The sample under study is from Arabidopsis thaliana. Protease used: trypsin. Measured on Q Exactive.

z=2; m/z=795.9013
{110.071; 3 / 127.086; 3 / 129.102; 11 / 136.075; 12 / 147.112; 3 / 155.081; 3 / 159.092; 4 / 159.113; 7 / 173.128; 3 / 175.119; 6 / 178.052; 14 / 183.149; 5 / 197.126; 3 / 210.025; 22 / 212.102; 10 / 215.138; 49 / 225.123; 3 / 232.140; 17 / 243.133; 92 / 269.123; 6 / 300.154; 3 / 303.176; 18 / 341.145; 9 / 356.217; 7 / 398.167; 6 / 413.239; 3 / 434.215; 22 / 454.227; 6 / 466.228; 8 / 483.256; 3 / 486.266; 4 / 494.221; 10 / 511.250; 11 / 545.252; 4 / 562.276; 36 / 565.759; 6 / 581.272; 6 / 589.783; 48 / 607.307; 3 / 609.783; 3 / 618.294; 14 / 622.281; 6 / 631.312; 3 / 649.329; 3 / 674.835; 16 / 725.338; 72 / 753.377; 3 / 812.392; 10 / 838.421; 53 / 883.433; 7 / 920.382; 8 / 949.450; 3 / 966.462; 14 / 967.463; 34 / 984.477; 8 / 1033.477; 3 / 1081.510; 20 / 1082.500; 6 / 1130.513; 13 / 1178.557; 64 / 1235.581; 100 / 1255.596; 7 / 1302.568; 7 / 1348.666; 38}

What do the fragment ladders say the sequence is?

The 2+ precursor at m/z 795.9013 corresponds to a neutral mass of 1589.788 Da.

Stepping through the y ions from the C-terminus, beginning from water plus a proton (19.018):
y1 175.119: +156.101 = R
y2 232.140: +57.021 = G
y3 303.176: +71.036 = A
y4 434.215: +131.039 = M
y5 562.276: +128.061 = Q
y6 725.338: +163.062 = Y
y7 838.421: +113.083 = L/I
y8 967.463: +129.042 = E
y9 1081.510: +114.047 = N
y10 1178.557: +97.047 = P
y11 1235.581: +57.024 = G
y12 1348.666: +113.085 = L/I
Remainder from the last y ion to MH+: 242.13 = a gap that could be E + L/I, or K + N

b ladder as read from the N-terminus, with a proton (1.007) as the base:
b2 243.133: +242.126 = a gap that could be E + L/I, or K + N
b3 356.217: +113.084 = L/I
b4 413.239: +57.022 = G
b(n) 753.377: +340.138 = an unresolved gap

Putting the steps together: (242.126 Da)LGPNELYQMAGR. This is not a full sequence. L = Leu or Ile.

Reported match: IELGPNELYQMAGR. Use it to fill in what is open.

242.126 Da is IE, whose residues add up to 242.127.
Whole peptide: calculated 1589.787 Da, measured 1589.788.

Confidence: confident
Fragment matches:
- 175.119: y1+
- 232.140: y2+
- 303.176: y3+
- 434.215: y4+
- 562.276: y5+
- 725.338: y6+
- 838.421: y7+
- 967.463: y8+
- 1081.510: y9+
- 1178.557: y10+
- 589.783: y10++
- 1235.581: y11+
- 618.294: y11++
- 1348.666: y12+
- 674.835: y12++
- 243.133: b2+
- 356.217: b3+
- 413.239: b4+
- 753.377: b7+
- 545.252: y5-NH3+
- 949.450: y8-H2O+
- 581.272: y10-NH3++
- 609.783: y11-NH3++
- 225.123: b2-H2O+
- 607.307: b6-NH3+
- 215.138: a2+
- 127.086: internal GP-CO
- 155.081: internal GP
- 212.102: internal PN
- 269.123: internal GPN
- 300.154: internal ELG
- 341.145: internal PNE
- 398.167: internal GPNE
- 454.227: internal PNEL
- 136.075: immonium Y